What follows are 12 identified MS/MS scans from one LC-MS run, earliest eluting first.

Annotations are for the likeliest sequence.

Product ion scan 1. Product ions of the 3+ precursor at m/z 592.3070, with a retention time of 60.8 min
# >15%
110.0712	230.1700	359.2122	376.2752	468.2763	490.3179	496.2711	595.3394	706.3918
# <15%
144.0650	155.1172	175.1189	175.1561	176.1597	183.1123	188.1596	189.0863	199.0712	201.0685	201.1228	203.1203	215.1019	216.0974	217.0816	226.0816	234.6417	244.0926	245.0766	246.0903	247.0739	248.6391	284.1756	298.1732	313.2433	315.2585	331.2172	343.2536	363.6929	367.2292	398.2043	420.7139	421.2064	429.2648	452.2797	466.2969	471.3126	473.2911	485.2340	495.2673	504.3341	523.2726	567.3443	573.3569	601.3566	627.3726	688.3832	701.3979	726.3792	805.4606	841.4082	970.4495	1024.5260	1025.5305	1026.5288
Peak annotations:
- y1, 376.28
- y2, 490.32
- y4, 706.39
- y5, 805.46
- b1, 359.21
- b2, 496.27
- b2++, 248.64
- b3, 595.34
- b3++, 298.17
- b4, 726.38
- b4++, 363.69
- b5, 841.41
- b5++, 421.21
- b6, 970.45
- y2-NH3, 473.29
- y3-H2O, 573.36
- y4-H2O, 688.38
- a1, 331.22
- a2, 468.28
- a3, 567.34
- internal DT-CO, 189.09
- internal DT-H2O, 199.07
- internal VD, 215.10
- internal TN, 216.10
- internal DT, 217.08
- internal N(+0.98)E, 245.08
- internal MN(+0.98), 247.07
- imm. H, 110.07
- cleaved tag, 230.17
Match: (+229.16)-EHVMN(+0.98)EVDTNK(+229.16) [99%]
Mass error: +1.1 ppm
Matched intensity: 77%
Bonds covered: 9 of 10

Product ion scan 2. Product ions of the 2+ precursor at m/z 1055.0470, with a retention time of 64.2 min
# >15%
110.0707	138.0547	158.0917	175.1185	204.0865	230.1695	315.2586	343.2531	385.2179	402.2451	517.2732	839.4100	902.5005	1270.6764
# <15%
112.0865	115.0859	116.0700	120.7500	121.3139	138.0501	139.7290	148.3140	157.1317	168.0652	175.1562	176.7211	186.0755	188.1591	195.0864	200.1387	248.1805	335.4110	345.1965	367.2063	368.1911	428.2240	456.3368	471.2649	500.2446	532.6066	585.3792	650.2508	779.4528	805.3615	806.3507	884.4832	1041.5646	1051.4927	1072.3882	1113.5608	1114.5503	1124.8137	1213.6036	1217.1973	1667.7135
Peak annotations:
- y1, 175.12
- y3, 402.25
- y4, 517.27
- y7, 839.41
- y9, 1051.49
- b1, 343.25
- b2, 456.34
- b3, 585.38
- b6, 902.50
- b9, 1270.68
- y1-NH3, 158.09
- y3-NH3, 385.22
- y4-NH3, 500.24
- b6-H2O, 884.48
- a1, 315.26
- internal GH, 195.09
- internal PDGHQN(+0.98), 650.25
- imm. H, 110.07
- imm. R-NH3, 112.09
- cleaved tag, 230.17
Match: (+229.16)-LLETTDRPDGHQN(+0.98)NLR [99%]
Mass error: -0.9 ppm
Matched intensity: 61%
Bonds covered: 9 of 15

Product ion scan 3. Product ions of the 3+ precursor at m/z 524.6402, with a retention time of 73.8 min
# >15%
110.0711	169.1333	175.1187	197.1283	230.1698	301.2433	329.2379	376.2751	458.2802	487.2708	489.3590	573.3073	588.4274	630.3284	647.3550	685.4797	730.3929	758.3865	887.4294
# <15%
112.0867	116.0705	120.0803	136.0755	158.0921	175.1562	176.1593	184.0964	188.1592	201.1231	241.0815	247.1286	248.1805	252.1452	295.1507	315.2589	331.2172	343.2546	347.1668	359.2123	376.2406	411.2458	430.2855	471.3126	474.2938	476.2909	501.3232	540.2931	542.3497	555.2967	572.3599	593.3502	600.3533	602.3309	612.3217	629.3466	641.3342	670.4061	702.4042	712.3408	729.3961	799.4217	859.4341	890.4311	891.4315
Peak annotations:
- y1, 376.28
- y2, 489.36
- y3, 588.43
- y4, 685.48
- b1, 329.24
- b2, 458.28
- b3, 573.31
- b4, 630.33
- b5, 758.39
- b6, 887.43
- b3-H2O, 555.30
- b4-H2O, 612.32
- a1, 301.24
- a2, 430.29
- a4, 602.33
- a5, 730.39
- a6, 859.43
- internal PV-CO, 169.13
- internal PV, 197.13
- cleaved tag, 230.17
Match: (+229.16)-VEN(+0.98)GQEPVIK(+229.16) [99%]
Mass error: +1.0 ppm
Matched intensity: 68%
Bonds covered: 9 of 9

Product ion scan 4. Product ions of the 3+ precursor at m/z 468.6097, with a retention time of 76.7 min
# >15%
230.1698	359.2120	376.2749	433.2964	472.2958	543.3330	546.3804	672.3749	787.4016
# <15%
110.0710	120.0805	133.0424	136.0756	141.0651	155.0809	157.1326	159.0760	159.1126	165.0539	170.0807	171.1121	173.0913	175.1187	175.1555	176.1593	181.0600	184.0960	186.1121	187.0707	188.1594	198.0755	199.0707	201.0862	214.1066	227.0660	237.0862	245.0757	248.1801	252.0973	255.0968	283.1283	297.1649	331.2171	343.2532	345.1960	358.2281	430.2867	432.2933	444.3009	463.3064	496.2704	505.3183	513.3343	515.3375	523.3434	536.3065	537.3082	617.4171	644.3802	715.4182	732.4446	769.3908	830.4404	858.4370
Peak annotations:
- y1, 376.27
- y2, 433.30
- y3, 546.38
- y4, 617.42
- y5, 732.44
- b1, 359.21
- b2, 472.30
- b3, 543.33
- b4, 672.37
- b5, 787.40
- b6, 858.44
- y5-NH3, 715.42
- b5-H2O, 769.39
- a1, 331.22
- a2, 444.30
- a3, 515.34
- a4, 644.38
- a6, 830.44
- internal N(+0.98)A-CO, 159.08
- internal LG, 171.11
- internal AE-CO, 173.09
- internal N(+0.98)A, 187.07
- internal AE, 201.09
- internal EN(+0.98)-H2O, 227.07
- internal EN(+0.98), 245.08
- cleaved tag, 230.17
Match: (+229.16)-EIAEN(+0.98)ALGK(+229.16) [99%]
Mass error: -0.0 ppm
Matched intensity: 78%
Bonds covered: 8 of 8

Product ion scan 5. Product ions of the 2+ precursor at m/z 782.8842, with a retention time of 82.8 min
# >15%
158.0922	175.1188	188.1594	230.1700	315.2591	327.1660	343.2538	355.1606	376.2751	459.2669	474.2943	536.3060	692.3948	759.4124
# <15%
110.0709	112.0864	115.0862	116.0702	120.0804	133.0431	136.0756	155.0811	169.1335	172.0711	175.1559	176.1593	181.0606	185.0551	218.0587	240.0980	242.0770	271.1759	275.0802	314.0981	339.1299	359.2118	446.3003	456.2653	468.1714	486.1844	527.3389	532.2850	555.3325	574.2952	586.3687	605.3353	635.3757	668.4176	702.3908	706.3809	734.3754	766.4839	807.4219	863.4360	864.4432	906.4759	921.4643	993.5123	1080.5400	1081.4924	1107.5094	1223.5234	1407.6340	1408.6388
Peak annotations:
- y1, 175.12
- y4, 459.27
- y5, 574.30
- b1, 343.25
- b2, 474.29
- b3, 605.34
- b4, 734.38
- y1-NH3, 158.09
- y2-NH3, 271.18
- a1, 315.26
- a2, 446.30
- a4, 706.38
- imm. R-NH3, 112.09
- cleaved tag, 230.17
Match: (+229.16)-LMMEQEN(+0.98)GNLR [99%]
Mass error: -3.2 ppm
Matched intensity: 39%
Bonds covered: 7 of 10

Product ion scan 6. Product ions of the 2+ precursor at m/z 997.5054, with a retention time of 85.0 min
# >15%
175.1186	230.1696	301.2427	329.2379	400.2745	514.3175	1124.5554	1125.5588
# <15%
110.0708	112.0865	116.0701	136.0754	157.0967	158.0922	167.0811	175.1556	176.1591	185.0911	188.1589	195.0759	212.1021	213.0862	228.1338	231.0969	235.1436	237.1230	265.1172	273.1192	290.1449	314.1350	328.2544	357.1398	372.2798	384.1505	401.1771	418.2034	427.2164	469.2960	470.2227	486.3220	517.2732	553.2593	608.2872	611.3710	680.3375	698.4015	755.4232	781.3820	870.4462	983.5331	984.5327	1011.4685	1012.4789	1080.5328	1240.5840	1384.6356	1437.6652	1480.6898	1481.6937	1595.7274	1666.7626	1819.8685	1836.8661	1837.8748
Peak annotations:
- y1, 175.12
- y2, 290.14
- y3, 418.20
- y4, 517.27
- y5, 680.34
- y6, 781.38
- y8, 1011.47
- y9, 1124.56
- y13, 1480.69
- b1, 329.24
- b2, 400.27
- b3, 514.32
- b4, 611.37
- b5, 698.40
- b6, 755.42
- b7, 870.45
- b8, 983.53
- y1-NH3, 158.09
- y2-NH3, 273.12
- y3-NH3, 401.18
- a1, 301.24
- a2, 372.28
- a3, 486.32
- internal PS-CO, 157.10
- internal PS-H2O, 167.08
- internal PS, 185.09
- internal NP, 212.10
- internal TE-H2O, 213.09
- internal VQ, 228.13
- internal TE, 231.10
- internal TY-CO, 237.12
- internal TY, 265.12
- internal PSGN(+0.98), 357.14
- internal PSGN(+0.98)L, 470.22
- imm. R-NH3, 112.09
- imm. Y, 136.08
- cleaved tag, 230.17
- b8 isotope, 984.53
- y9 isotope, 1125.56
Match: (+229.16)-VANPSGN(+0.98)LTETYVQDR [99%]
Mass error: +0.4 ppm
Matched intensity: 83%
Bonds covered: 14 of 15

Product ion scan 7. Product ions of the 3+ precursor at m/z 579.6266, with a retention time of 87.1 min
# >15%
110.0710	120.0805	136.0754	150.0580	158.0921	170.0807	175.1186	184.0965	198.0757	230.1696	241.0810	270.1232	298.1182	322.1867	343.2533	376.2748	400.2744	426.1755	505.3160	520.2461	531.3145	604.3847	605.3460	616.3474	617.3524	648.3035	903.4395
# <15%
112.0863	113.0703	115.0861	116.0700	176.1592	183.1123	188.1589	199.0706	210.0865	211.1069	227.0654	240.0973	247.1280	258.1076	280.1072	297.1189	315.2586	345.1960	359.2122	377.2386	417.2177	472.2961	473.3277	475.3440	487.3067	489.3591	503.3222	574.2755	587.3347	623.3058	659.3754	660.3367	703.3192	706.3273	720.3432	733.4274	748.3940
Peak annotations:
- y1, 175.12
- y5, 720.34
- y6++, 417.22
- b1, 343.25
- b2, 400.27
- b3, 531.31
- b4, 659.38
- b6, 903.44
- y1-NH3, 158.09
- y4-NH3, 574.28
- y5-NH3, 703.32
- a1, 315.26
- a3, 503.32
- imm. R-NH3, 112.09
- cleaved tag, 230.17
Match: (+229.16)-LGMQEDLEEMRR at M+1 [99%]
Matched intensity: 30%
Bonds covered: 7 of 11

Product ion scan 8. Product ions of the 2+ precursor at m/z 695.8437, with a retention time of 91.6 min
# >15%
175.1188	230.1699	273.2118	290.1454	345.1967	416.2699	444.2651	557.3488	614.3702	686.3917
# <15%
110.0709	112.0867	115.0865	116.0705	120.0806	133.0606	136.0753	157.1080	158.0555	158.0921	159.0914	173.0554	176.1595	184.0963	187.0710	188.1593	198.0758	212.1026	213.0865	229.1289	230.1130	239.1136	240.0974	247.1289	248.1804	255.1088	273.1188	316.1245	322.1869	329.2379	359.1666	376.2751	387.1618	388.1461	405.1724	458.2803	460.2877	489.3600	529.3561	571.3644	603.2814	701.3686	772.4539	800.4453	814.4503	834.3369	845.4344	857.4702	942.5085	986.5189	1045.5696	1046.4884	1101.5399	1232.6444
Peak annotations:
- y1, 175.12
- y2, 290.15
- y3, 405.17
- y7, 834.34
- y9, 1046.49
- b1, 345.20
- b2, 444.27
- b3, 557.35
- b4, 614.37
- b5, 800.45
- b6, 857.47
- b7, 986.52
- b8, 1101.54
- y1-H2O, 157.11
- y1-NH3, 158.09
- y2-NH3, 273.12
- y3-H2O, 387.16
- y3-NH3, 388.15
- a2, 416.27
- a3, 529.36
- a5, 772.45
- internal GE, 187.07
- imm. R-NH3, 112.09
- imm. W, 159.09
- cleaved tag, 230.17
Match: (+229.16)-DVLGWGEN(+0.98)DR [99%]
Mass error: +0.1 ppm
Matched intensity: 66%
Bonds covered: 9 of 9

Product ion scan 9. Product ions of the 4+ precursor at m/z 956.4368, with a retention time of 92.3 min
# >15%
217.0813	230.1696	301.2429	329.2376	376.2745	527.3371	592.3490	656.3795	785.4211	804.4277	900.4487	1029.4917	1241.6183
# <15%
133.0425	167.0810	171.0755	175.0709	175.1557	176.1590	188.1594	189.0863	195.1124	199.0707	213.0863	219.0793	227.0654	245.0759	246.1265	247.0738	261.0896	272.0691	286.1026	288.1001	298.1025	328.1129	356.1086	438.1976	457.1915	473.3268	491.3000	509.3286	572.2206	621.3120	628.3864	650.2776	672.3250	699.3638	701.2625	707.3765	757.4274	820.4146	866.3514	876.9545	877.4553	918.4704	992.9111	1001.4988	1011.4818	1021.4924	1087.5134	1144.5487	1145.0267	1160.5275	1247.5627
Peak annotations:
- y1, 376.27
- y2, 491.30
- y3, 592.35
- y4, 707.38
- y5, 804.43
- y6, 918.47
- y9, 1241.62
- y9++, 621.31
- y10++, 699.36
- y12++, 820.41
- y13++, 876.95
- y15++, 1021.49
- b1, 329.24
- b3, 527.34
- b4, 656.38
- b5, 785.42
- b6, 900.45
- b7, 1029.49
- b8, 1160.53
- b9, 1247.56
- b3-H2O, 509.33
- b7-H2O, 1011.48
- a1, 301.24
- a4, 628.39
- a5, 757.43
- a7, 1001.50
- internal SS, 175.07
- internal SE-CO, 189.09
- internal PP, 195.11
- internal SE-H2O, 199.07
- internal PD, 213.09
- internal SE, 217.08
- internal MS, 219.08
- internal EN(+0.98)-H2O, 227.07
- internal EN(+0.98), 245.08
- internal DM, 247.07
- internal EM, 261.09
- internal PPEN, 438.20
- internal PTEE, 457.19
- internal PTEEN(+0.98), 572.22
- internal PPENPD, 650.28
- internal PTEEN(+0.98)E, 701.26
- imm. C(cam), 133.04
- cleaved tag, 230.17
- y13++ isotope, 877.46
Match: (+229.16)-VPTEEN(+0.98)EMSSEADMEC(+57.02)LNQRPPENPDTDK(+229.16) at M+1 [90%]
Matched intensity: 87%
Bonds covered: 19 of 28

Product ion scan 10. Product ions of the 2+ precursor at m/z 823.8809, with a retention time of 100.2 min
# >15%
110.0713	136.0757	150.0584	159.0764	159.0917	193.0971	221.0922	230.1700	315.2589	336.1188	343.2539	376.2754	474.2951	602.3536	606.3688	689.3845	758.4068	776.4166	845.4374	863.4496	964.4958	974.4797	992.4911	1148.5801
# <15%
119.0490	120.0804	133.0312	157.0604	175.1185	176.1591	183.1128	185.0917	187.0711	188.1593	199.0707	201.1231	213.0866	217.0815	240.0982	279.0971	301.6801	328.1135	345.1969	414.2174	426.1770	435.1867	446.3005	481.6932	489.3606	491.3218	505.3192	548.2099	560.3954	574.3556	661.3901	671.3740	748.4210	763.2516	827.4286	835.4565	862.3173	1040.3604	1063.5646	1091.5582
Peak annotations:
- y1, 150.06
- y2, 221.09
- y3, 336.12
- b1, 343.25
- b2, 474.30
- b3, 602.35
- b4, 689.38
- b5, 776.42
- b6, 863.45
- b7, 992.49
- b8, 1091.56
- b9, 1148.58
- b4-H2O, 671.37
- b5-H2O, 758.41
- b6-H2O, 845.44
- b7-H2O, 974.48
- a1, 315.26
- a2, 446.30
- a3, 574.36
- a4, 661.39
- a5, 748.42
- a6, 835.46
- a7, 964.50
- a8, 1063.56
- internal DA-CO, 159.08
- internal DA, 187.07
- internal SE-H2O, 199.07
- internal SE, 217.08
- internal YD, 279.10
- internal VGYD, 435.19
- imm. Y, 136.08
- cleaved tag, 230.17
Match: (+229.16)-IMQSSSEVGYDAM [99%]
Mass error: -3.5 ppm
Matched intensity: 70%
Bonds covered: 12 of 12

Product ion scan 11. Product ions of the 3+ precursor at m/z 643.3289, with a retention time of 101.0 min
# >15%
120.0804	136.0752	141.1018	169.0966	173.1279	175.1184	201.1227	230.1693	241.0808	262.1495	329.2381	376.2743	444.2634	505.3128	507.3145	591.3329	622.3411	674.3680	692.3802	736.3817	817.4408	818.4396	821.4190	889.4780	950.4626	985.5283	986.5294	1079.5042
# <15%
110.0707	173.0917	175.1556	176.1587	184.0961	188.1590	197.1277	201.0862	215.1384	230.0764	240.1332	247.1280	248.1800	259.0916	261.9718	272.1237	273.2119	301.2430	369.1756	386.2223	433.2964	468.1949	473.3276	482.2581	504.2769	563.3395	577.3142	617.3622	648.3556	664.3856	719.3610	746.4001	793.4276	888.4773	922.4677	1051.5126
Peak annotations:
- y1, 376.27
- y2, 507.31
- y3, 622.34
- y4, 736.38
- b1, 329.24
- b2, 444.26
- b3, 591.33
- b4, 692.38
- b5, 821.42
- b6, 950.46
- b7, 1079.50
- y4-NH3, 719.36
- b4-H2O, 674.37
- a1, 301.24
- a3, 563.34
- a4, 664.39
- a5, 793.43
- a6, 922.47
- a7, 1051.51
- internal NN(+0.98), 230.08
- internal EE-H2O, 241.08
- internal EE, 259.09
- imm. F, 120.08
- cleaved tag, 230.17
Match: (+229.16)-VDFTEEEINN(+0.98)MK(+229.16) [99%]
Mass error: -0.1 ppm
Matched intensity: 54%
Bonds covered: 11 of 11

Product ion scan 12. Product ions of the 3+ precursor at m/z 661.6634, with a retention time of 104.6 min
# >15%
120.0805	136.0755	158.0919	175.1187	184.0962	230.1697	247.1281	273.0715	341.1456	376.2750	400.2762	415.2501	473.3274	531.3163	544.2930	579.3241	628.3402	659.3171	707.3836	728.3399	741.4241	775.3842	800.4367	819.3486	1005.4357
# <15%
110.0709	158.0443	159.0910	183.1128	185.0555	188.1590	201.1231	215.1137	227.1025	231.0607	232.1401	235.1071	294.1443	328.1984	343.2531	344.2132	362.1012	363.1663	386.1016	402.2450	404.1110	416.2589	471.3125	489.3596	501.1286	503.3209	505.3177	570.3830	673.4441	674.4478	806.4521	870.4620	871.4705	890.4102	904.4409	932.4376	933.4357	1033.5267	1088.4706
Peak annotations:
- y1, 175.12
- y2, 232.14
- y4, 416.26
- y5, 579.32
- y6, 707.38
- y7, 806.45
- b1, 343.25
- b2, 400.28
- b3, 531.32
- b5, 775.38
- b6, 890.41
- b7, 1005.44
- y1-NH3, 158.09
- y2-NH3, 215.11
- y3-NH3, 328.20
- b8-H2O, 1088.47
- a3, 503.32
- internal QYA, 363.17
- imm. Y, 136.08
- cleaved tag, 230.17
Match: (+229.16)-LGMEN(+0.98)DDTAVQYAIGR [98%]
Mass error: +3.3 ppm
Matched intensity: 38%
Bonds covered: 12 of 15

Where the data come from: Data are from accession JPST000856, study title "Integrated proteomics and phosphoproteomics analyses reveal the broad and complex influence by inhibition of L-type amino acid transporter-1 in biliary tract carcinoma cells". The sample derives from Homo sapiens. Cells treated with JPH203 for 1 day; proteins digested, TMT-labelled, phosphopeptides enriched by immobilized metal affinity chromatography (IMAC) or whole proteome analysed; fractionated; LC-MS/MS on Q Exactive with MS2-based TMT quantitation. Proteins were proteolysed with trypsin. Mass spectrometer used: Q Exactive.